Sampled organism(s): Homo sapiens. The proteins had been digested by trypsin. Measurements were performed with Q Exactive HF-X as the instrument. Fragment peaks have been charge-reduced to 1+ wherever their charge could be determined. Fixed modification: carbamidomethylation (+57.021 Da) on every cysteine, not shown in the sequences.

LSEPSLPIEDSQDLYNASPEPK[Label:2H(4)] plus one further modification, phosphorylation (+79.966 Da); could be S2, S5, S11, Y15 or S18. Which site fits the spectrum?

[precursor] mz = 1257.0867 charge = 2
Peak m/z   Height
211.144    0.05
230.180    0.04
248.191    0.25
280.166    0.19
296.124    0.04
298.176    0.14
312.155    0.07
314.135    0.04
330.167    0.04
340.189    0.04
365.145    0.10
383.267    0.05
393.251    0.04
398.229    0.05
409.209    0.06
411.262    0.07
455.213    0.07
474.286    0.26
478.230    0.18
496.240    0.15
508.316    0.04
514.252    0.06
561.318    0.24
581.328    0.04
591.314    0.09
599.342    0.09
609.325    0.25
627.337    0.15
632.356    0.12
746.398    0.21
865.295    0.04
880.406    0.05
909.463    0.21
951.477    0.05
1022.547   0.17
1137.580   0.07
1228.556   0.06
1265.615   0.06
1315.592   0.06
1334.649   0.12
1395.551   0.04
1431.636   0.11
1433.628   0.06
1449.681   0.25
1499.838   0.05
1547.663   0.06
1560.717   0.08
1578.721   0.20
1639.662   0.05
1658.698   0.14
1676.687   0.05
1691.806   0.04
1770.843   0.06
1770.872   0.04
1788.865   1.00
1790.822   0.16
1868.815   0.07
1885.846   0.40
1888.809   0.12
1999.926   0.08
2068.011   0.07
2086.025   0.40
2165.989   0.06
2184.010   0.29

Judged by y8 at 909.463, y9 at 1022.547 and y10 at 1137.580, the fit is to S11 and not to Y15. Ion evidence (b5 at 514.252, b6 at 627.337 and y17 at 1999.926) fits S11, not S5. The evidence from y5 at 561.318, y7 at 746.398 and y8 at 909.463 fits S11 and not S18. The modification is placed on S11, which gives LSEPSLPIEDS[Phospho]QDLYNASPEPK[Label:2H(4)].

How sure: confident
Annotation: 248.19 -> y2 +PK[Label:2H(4)], 474.29 -> y4 +PE, 561.32 -> y5 +S, 632.36 -> y6 +A, 746.40 -> y7 +N, 909.46 -> y8 +Y, 1022.55 -> y9 +L, 1137.58 -> y10 +D, 1547.66 -> y13 +DS[Phospho]Q, 1676.69 -> y14 +E, 1999.93 -> y17 +LPI, 2184.01 -> y19 +PS, 330.17 -> b3 +LSE, 514.25 -> b5 +PS, 627.34 -> b6 +L, 230.18 -> y2-H2O, 1334.65 -> y12-H3PO4, 1449.68 -> y13-H3PO4, 1578.72 -> y14-H3PO4, 1658.70 -> y14-H2O, 1691.81 -> y15-H3PO4, 1788.87 -> y16-H3PO4, 1868.82 -> y16-H2O, 951.48 -> y17-H3PO4++, 2086.03 -> y19-H3PO4, 2165.99 -> y19-H2O, 312.16 -> b3-H2O, 409.21 -> b4-H2O, 496.24 -> b5-H2O, 609.33 -> b6-H2O, 599.34 -> a6, 211.14 -> int. LP, 280.17 -> int. PSL-H2O, 296.12 -> int. SEP-H2O, 298.18 -> int. PSL, 314.14 -> int. SEP, 340.19 -> int. PIE, 411.26 -> int. SLPI, 455.21 -> int. PIED, 508.32 -> int. PSLPI